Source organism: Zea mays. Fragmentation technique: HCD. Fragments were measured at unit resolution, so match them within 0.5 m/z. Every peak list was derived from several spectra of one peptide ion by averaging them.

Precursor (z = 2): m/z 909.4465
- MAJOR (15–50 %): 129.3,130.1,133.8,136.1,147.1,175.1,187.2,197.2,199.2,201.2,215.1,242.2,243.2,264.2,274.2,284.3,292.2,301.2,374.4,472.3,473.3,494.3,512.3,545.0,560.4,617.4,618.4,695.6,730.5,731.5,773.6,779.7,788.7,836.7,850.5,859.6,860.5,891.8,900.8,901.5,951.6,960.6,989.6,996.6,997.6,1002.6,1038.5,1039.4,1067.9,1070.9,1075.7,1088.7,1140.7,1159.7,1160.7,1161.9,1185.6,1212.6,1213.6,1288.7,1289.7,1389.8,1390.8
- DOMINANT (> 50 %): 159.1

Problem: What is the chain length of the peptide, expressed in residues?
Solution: The peptide is 15 residues long.

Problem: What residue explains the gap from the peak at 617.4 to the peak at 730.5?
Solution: Delta = 113.1; match: leucine or isoleucine (L/I) (residue mass 113.1).

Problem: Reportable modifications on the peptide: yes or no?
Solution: None to report.

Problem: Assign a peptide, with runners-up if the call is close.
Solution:
1. EIWTEYHELGWGGIK (prob. 0.99)

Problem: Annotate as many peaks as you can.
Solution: 159.1 [imm. W] | 788.7 [y13 2+] | 996.6 [y9] | 900.8 [parent-H2O 2+] | 215.1 [a2] | 1159.7 [y10] | 617.4 [y6] | 730.5 [y7] | 859.6 [y8] | 147.1 [y1] | 997.6 [y9 M+1] | 695.6 [y12 2+] | 374.4 [y4] | 1389.8 [y12] | 1160.7 [y10 M+1] | 1288.7 [y11] | 860.5 [y8 M+1] | 1390.8 [y12 M+1] | 1289.7 [y11 M+1] | 560.4 [y5] | 242.2 [y2-H2O] | 243.2 [b2] | 731.5 [y7 M+1] | 1088.7 [b8] | 618.4 [y6 M+1] | 512.3 [b4-H2O] | 136.1 [imm. Y] | 545.0 [b8 2+]

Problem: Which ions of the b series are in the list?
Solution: b2 and b8.

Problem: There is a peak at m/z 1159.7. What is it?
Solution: What appears at m/z 1159.7 is y10, namely the last 10 residues (YHELGWGGIK), charge 1+.